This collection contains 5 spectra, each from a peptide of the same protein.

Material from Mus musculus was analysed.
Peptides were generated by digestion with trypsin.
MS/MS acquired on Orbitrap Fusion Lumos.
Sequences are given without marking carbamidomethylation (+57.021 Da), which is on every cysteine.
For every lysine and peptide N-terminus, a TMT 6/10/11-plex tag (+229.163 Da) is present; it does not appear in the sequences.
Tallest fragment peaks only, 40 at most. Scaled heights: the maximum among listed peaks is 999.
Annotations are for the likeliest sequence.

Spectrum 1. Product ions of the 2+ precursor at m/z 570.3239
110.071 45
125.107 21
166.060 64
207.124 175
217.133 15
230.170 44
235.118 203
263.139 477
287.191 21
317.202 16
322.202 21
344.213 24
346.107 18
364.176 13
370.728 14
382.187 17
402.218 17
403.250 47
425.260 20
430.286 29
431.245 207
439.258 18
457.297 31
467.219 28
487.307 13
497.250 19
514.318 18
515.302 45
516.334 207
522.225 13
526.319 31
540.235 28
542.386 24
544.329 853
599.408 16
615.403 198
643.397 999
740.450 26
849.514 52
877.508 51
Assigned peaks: y2 +PF at 263.139, y4 +PH at 497.250, b1 +G at 287.191, b2 +G at 344.213, b3 +S at 431.245, b4 +L at 544.329, b5 +V at 643.397, b6 +P at 740.450, b7 +H at 877.508, b7(2+) at 439.258, y3-18 at 382.187, b4-18 at 526.319, a3 at 403.250, a4 at 516.334, a5 at 615.403, a7 at 849.514, int(PH-28) at 207.124, int(PH) at 235.118, imm. H at 110.071, cleaved tag at 230.170
Putative peptide: GGSLVPHPF
Conf.: 0.99

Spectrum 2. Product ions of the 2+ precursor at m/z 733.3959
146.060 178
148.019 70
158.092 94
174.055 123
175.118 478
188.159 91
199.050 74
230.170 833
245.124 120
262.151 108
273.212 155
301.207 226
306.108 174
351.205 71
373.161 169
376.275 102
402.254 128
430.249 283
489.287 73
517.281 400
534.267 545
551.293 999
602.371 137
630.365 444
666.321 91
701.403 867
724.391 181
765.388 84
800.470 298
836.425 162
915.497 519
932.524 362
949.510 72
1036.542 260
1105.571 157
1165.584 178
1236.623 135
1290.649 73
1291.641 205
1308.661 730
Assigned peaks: y1 +R at 175.118, y2 +S at 262.151, y4 +W(+3.99)V at 551.293, y5 +D at 666.321, y6 +V at 765.388, y7 +A at 836.425, y8 +L at 949.510, y9 +S at 1036.542, y10 +E at 1165.584, b1 +A at 301.207, b2 +E at 430.249, b3 +S at 517.281, b4 +L at 630.365, b5 +A at 701.403, b6 +V at 800.470, b7 +D at 915.497, b8 +W(+3.99) at 1105.571, y1-17 at 158.092, y2-17 at 245.124, y4-17 at 534.267, a1 at 273.212, a2 at 402.254, a3 at 489.287, a4 at 602.371, prec-18(2+) at 724.391, int(DW(+3.99)) at 306.108, cleaved tag at 230.170
Putative peptide: AESLAVDW(+3.99)VSR
Conf.: 0.90

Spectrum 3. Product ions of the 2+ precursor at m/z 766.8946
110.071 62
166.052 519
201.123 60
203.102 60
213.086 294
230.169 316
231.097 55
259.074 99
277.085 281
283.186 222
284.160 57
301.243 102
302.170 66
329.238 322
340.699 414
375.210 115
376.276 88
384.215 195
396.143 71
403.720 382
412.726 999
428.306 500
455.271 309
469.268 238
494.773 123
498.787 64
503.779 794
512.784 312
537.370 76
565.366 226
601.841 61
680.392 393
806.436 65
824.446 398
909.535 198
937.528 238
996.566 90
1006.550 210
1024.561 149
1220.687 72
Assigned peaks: y1 +M(+15.99) at 166.052, y3 +TE at 396.143, b1 +V at 329.238, b2 +V at 428.306, b3 +H at 565.366, b4 +D at 680.392, b6 +SG at 824.446, b6(2+) at 412.726, b7 +L at 937.528, b7(2+) at 469.268, b8 +S at 1024.561, b8(2+) at 512.784, y2-64 at 231.097, y2-18 at 277.085, b6-18 at 806.436, b6-18(2+) at 403.720, b8-18 at 1006.550, b8-18(2+) at 503.779, b10-18 at 1220.687, a1 at 301.243, a3 at 537.370, a7 at 909.535, a8 at 996.566, int(LS) at 201.123, int(SLT-18) at 284.160, int(SLT) at 302.170, imm. H at 110.071, cleaved tag at 230.169
Putative peptide: VVHDSGLSLTEM(+15.99)
Conf.: 0.99

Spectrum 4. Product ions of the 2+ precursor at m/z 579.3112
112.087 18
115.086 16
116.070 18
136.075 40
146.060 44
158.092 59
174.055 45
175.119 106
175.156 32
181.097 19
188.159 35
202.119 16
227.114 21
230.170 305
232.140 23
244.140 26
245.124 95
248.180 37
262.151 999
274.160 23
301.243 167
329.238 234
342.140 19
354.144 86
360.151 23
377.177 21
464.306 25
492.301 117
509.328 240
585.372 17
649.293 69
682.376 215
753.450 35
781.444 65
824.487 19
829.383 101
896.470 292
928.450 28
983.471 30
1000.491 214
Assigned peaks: y1 +R at 175.119, y2 +S at 262.151, y3 +D at 377.177, y6 +YW(+3.99)V at 829.383, b1 +V at 329.238, b2 +Y at 492.301, b3 +W(+3.99) at 682.376, b4 +V at 781.444, b5 +D at 896.470, y1-17 at 158.092, y2-18 at 244.140, y2-17 at 245.124, y3-17 at 360.151, y5-17 at 649.293, a1 at 301.243, a2 at 464.306, a4 at 753.450, int(YW(+3.99)) at 354.144, imm. R-17 at 112.087, imm. Y at 136.075, cleaved tag at 230.170
Putative peptide: VYW(+3.99)VDSR
Conf.: 0.90

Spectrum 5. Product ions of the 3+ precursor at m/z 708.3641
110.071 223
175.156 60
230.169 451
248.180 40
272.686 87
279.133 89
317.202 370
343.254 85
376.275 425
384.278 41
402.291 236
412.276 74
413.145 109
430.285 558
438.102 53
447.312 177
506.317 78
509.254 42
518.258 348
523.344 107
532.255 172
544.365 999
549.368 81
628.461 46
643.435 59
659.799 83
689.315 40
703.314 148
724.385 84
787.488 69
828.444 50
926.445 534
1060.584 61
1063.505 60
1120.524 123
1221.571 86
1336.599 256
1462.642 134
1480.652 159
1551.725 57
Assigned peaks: y1 +K at 376.275, y2 +A at 447.312, y3 +P at 544.365, y3(2+) at 272.686, y4 +V at 643.435, y6 +SG at 787.488, y9 +GTD at 1060.584, b1 +L at 343.254, b2 +Y at 506.317, b3 +W(+31.99) at 724.385, b5 +SD at 926.445, b6 +H at 1063.505, b6(2+) at 532.255, b7 +G at 1120.524, b8 +T at 1221.571, b9 +D at 1336.599, b11 +SG at 1480.652, y2-17 at 430.285, b9-18(2+) at 659.799, b10-18(2+) at 703.314, b11-18 at 1462.642, imm. H at 110.071, cleaved tag at 230.169
Putative peptide: LYW(+31.99)SDHGTDSGVPAK
Conf.: 0.90

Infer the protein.
Low-density lipoprotein receptor-related protein 2 (Lrp2, A2ARV4).